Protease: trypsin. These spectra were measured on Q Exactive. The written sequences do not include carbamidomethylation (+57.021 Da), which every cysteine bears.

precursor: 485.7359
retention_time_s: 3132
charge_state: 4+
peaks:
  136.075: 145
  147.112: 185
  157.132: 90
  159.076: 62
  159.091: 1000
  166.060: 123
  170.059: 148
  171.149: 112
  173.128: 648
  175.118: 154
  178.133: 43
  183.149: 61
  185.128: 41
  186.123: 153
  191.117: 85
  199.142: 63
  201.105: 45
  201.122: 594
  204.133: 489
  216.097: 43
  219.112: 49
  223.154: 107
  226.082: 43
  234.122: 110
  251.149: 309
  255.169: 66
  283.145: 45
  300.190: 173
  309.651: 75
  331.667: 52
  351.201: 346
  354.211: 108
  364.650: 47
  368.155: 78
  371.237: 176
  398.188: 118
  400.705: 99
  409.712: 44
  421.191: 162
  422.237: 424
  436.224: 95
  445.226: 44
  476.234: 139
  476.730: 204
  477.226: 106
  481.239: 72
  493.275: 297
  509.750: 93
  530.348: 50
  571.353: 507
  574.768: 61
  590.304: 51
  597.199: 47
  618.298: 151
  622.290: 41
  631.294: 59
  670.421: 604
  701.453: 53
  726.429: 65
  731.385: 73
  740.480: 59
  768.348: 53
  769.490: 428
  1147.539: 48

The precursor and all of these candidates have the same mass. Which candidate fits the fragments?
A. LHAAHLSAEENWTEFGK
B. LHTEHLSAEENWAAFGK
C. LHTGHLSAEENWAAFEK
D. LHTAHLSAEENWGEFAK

B (LHTEHLSAEENWAAFGK).

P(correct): 99%
Identified fragments: {"y1": 147.11, "y2": 204.13, "y3": 351.20, "y4": 422.24, "y5": 493.28, "b2": 251.15, "b4": 481.24, "b5": 618.30, "b5^2+": 309.65, "b6": 731.39, "b7^2+": 409.71, "b8^2+": 445.23, "b9^2+": 509.75, "b10": 1147.54, "b11^2+": 631.29, "b11^3+": 421.19, "y2-H2O": 186.12, "y6-NH3^2+": 331.67, "b7-H2O^2+": 400.71, "b8-H2O^2+": 436.22, "b11-H2O^2+": 622.29, "a2": 223.15, "a5": 590.30, "SA internal": 159.08, "LS-CO internal": 173.13, "AF-CO internal": 191.12, "LS internal": 201.12, "AF internal": 219.11, "HTE internal": 368.16, "immonium W": 159.09}